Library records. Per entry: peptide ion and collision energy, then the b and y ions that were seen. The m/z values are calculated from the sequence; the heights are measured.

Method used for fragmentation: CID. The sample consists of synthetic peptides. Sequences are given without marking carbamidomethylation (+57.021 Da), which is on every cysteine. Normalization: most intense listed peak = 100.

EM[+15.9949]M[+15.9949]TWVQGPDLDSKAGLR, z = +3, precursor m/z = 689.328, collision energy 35
(208.6344,1) = y4(2+);
(277.0853,1) = b2;
(288.2030,1) = y2;
(316.1979,2) = y6(2+);
(345.2245,1) = y3;
(373.7114,2) = y7(2+);
(416.2616,2) = y4;
(424.1207,1) = b3;
(430.2534,4) = y8(2+);
(487.7669,1) = y9(2+);
(525.1683,1) = b4;
(536.2933,10) = y10(2+);
(544.3566,1) = y5;
(564.8040,89) = y11(2+);
(628.8333,49) = y12(2+);
(631.3886,2) = y6;
(678.3675,100) = y13(2+);
(711.2477,1) = b5;
(746.4155,2) = y7;
(771.4072,34) = y14(2+);
(810.3161,1) = b6;
(821.9310,18) = y15(2+);
(825.8605,1) = b14(2+);
(859.4996,1) = y8;
(861.3791,1) = b15(2+);
(889.8898,1) = b16(2+);
(895.4487,15) = y16(2+);
(938.3746,2) = b7;
(946.4319,1) = b17(2+);
(974.5266,1) = y9;
(995.3961,1) = b8;
(1071.5793,1) = y10;
(1092.4489,1) = b9;
(1128.6007,1) = y11;
(1207.4758,1) = b10;
(1256.6593,1) = y12;
(1435.5868,1) = b12

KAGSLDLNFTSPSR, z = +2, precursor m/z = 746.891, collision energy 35
(257.1608,2) = b3;
(262.1510,1) = y2;
(343.1976,1) = b7(2+);
(344.1928,2) = b4;
(359.2037,21) = y3;
(400.2191,1) = b8(2+);
(446.2358,29) = y4;
(457.2769,8) = b5;
(461.2431,1) = y8(2+);
(473.7533,1) = b9(2+);
(524.2771,1) = b10(2+);
(547.2834,36) = y5;
(572.3038,38) = b6;
(575.2986,1) = y10(2+);
(616.3195,2) = b12(2+);
(647.3253,1) = y12(2+);
(659.8355,3) = b13(2+);
(682.8439,5) = y13(2+);
(685.3879,14) = b7;
(694.3519,38) = y6;
(799.4308,8) = b8;
(808.3948,56) = y7;
(921.4789,100) = y8;
(946.4993,9) = b9;
(1036.5059,72) = y9;
(1047.5470,12) = b10;
(1134.5790,15) = b11;
(1149.5898,25) = y10;
(1231.6317,1) = b12;
(1236.6219,12) = y11;
(1293.6433,56) = y12;
(1318.6637,4) = b13;
(1364.6804,55) = y13

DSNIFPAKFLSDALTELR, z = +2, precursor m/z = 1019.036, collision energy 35
(288.2030,1) = y2;
(317.1092,3) = b3;
(417.2456,2) = y3;
(430.1932,5) = b4;
(509.2824,1) = y9(2+);
(518.2933,4) = y4;
(567.3031,1) = b10(2+);
(577.2617,4) = b5;
(631.3774,3) = y5;
(646.8641,4) = y11(2+);
(668.3326,1) = b12(2+);
(674.3144,3) = b6;
(682.3826,1) = y12(2+);
(702.4145,34) = y6;
(730.9090,18) = y13(2+);
(745.3515,1) = b7;
(760.3932,2) = b14(2+);
(804.4432,23) = y14(2+);
(810.9171,1) = b15(2+);
(817.4414,6) = y7;
(860.9852,9) = y15(2+);
(873.4465,2) = b8;
(875.4384,3) = b16(2+);
(904.4734,19) = y8;
(918.0067,6) = y16(2+);
(961.5227,33) = y17(2+);
(1020.5149,1) = b9;
(1133.5990,4) = b10;
(1164.6259,39) = y10;
(1220.6310,1) = b11;
(1292.7208,12) = y11;
(1335.6580,18) = b12;
(1363.7579,7) = y12;
(1406.6951,3) = b13;
(1460.8108,100) = y13;
(1519.7792,2) = b14;
(1607.8792,18) = y14;
(1620.8268,1) = b15;
(1720.9633,1) = y15;
(1749.8694,5) = b16;
(1835.0061,1) = y16;
(1862.9535,4) = b17;
(1922.0382,1) = y17

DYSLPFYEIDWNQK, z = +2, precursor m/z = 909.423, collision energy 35
(275.1714,1) = y2;
(279.0975,2) = b2;
(366.1296,7) = b3;
(389.2143,6) = y3;
(466.7273,1) = y7(2+);
(479.2137,4) = b4;
(548.2589,1) = y8(2+);
(575.2936,7) = y4;
(576.2664,3) = b5;
(621.7931,1) = y9(2+);
(670.3195,32) = y10(2+);
(690.3206,17) = y5;
(723.3348,2) = b6;
(726.8615,15) = y11(2+);
(803.4046,10) = y6;
(851.9092,2) = y13(2+);
(886.3981,5) = b7;
(932.4472,14) = y7;
(1015.4407,3) = b8;
(1095.5105,10) = y8;
(1128.5248,5) = b9;
(1242.5790,4) = y9;
(1243.5518,5) = b10;
(1339.6317,100) = y10;
(1429.6311,4) = b11;
(1452.7158,2) = y11;
(1539.7478,2) = y12;
(1543.6740,1) = b12;
(1671.7325,1) = b13

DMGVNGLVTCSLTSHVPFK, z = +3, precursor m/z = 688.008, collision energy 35
(196.1206,1) = y3(2+);
(245.6548,1) = y4(2+);
(247.0747,7) = b2;
(294.1812,1) = y2;
(304.0962,6) = b3;
(314.1843,1) = y5(2+);
(391.2340,4) = y3;
(403.1646,8) = b4;
(408.2242,1) = y7(2+);
(490.3024,2) = y4;
(508.2822,1) = y9(2+);
(517.2075,5) = b5;
(574.2289,1) = b6;
(588.2975,5) = y10(2+);
(627.3613,3) = y5;
(638.8214,4) = y11(2+);
(687.3130,1) = b7;
(714.3933,1) = y6;
(744.8976,2) = y13(2+);
(773.4083,13) = y14(2+);
(786.3815,1) = b8;
(786.8609,1) = b15(2+);
(830.4298,64) = y15(2+);
(836.3951,4) = b16(2+);
(879.9640,9) = y16(2+);
(884.9214,1) = b17(2+);
(887.4291,3) = b9;
(908.4747,100) = y17(2+);
(928.5251,1) = y8;
(958.4557,2) = b18(2+);
(1015.5571,1) = y9;
(1134.4918,1) = b11;
(1175.5878,1) = y10;
(1435.6555,1) = b14

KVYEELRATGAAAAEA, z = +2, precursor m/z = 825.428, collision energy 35
(290.1347,1) = y3;
(361.1718,1) = y4;
(391.2340,1) = b3;
(432.2089,2) = y5;
(495.2744,1) = b8(2+);
(501.2724,1) = y11(2+);
(503.2460,2) = y6;
(520.2766,1) = b4;
(560.2675,2) = y7;
(574.3090,1) = b10(2+);
(609.8275,3) = b11(2+);
(630.3149,1) = y13(2+);
(645.3461,18) = b12(2+);
(649.3192,3) = b5;
(661.3151,3) = y8;
(680.8646,40) = b13(2+);
(711.8466,2) = y14(2+);
(716.3832,44) = b14(2+);
(732.3522,6) = y9;
(761.3808,5) = y15(2+);
(762.4033,8) = b6;
(780.9045,100) = b15(2+);
(888.4534,5) = y10;
(918.5043,5) = b7;
(989.5414,5) = b8;
(1001.5374,6) = y11;
(1090.5891,9) = b9;
(1130.5801,4) = y12;
(1147.6106,3) = b10;
(1218.6477,9) = b11;
(1259.6227,2) = y13;
(1289.6848,6) = b12;
(1360.7219,3) = b13;
(1422.6859,6) = y14;
(1431.7590,2) = b14;
(1521.7544,2) = y15

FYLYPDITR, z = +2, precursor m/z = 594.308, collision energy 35
(175.1190,1) = y1;
(276.1666,1) = y2;
(301.1689,1) = y5(2+);
(311.1390,55) = b2;
(382.7005,1) = y6(2+);
(389.2507,7) = y3;
(424.2231,48) = b3;
(439.2425,2) = y7(2+);
(504.2776,2) = y4;
(587.2864,1) = b4;
(601.3304,100) = y5;
(684.3392,1) = b5;
(764.3937,72) = y6;
(799.3661,1) = b6;
(877.4778,96) = y7;
(912.4502,2) = b7;
(1013.4979,1) = b8;
(1040.5411,2) = y8

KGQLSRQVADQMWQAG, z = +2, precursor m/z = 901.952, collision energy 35
(275.1350,1) = y3;
(314.1823,1) = b3;
(427.2664,5) = b4;
(449.2669,1) = b8(2+);
(461.2143,6) = y4;
(514.2984,3) = b5;
(542.2989,5) = b10(2+);
(592.2548,3) = y5;
(606.3282,4) = b11(2+);
(645.3064,7) = y11(2+);
(670.3995,10) = b6;
(671.8484,14) = b12(2+);
(688.8224,1) = y12(2+);
(720.3134,11) = y6;
(745.3644,1) = y13(2+);
(764.8881,41) = b13(2+);
(798.4581,14) = b7;
(809.3937,13) = y14(2+);
(828.9174,100) = b14(2+);
(835.3403,4) = y7;
(837.9045,13) = y15(2+);
(864.4359,61) = b15(2+);
(897.5265,1) = b8;
(906.3774,1) = y8;
(968.5636,23) = b9;
(1005.4459,2) = y9;
(1083.5906,88) = b10;
(1133.5044,1) = y10;
(1211.6492,18) = b11;
(1289.6056,3) = y11;
(1342.6896,27) = b12;
(1376.6376,5) = y12;
(1489.7217,2) = y13;
(1528.7689,13) = b13;
(1617.7802,1) = y14;
(1656.8275,1) = b14;
(1674.8016,4) = y15